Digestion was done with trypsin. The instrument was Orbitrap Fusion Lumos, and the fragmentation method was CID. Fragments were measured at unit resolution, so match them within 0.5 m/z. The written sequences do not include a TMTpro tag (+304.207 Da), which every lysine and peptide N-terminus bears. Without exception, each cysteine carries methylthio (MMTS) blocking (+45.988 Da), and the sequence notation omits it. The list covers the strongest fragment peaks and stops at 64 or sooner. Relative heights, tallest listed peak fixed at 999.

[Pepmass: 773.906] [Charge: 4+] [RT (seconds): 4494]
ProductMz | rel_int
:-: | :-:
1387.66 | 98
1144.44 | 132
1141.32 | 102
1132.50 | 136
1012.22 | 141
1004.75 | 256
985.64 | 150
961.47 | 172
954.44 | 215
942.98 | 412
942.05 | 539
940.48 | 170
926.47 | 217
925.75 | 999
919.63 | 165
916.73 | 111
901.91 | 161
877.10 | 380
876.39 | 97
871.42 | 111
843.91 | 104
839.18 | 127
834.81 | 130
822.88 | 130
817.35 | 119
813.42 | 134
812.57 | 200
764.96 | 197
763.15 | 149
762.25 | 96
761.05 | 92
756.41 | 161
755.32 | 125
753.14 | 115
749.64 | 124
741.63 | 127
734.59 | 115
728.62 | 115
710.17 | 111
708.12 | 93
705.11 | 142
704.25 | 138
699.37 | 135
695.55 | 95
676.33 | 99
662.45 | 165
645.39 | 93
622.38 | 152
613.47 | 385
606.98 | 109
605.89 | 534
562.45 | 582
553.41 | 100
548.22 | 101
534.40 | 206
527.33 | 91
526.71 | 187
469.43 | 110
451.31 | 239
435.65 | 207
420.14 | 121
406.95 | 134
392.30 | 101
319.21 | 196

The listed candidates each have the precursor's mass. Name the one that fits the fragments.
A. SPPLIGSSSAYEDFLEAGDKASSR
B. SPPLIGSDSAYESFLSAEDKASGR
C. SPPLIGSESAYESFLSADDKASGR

C, which is SPPLIGSESAYESFLSADDKASGR. Totals of matched b and y ions: 9 for A, 12 for B and 18 for C.

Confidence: 99%
Marked peaks:
319.21	y3
392.30	b1
469.43	y6++
562.45	y8++
605.89	y9++
662.45	y10++
699.37	b4
812.57	b5
813.42	b5 iso1
843.91	y13++
925.75	y14++
942.05	b15++
961.47	y15++
985.64	b16++
1004.75	y16++
1012.22	b17-H2O++
1141.32	y19++
1387.66	b21++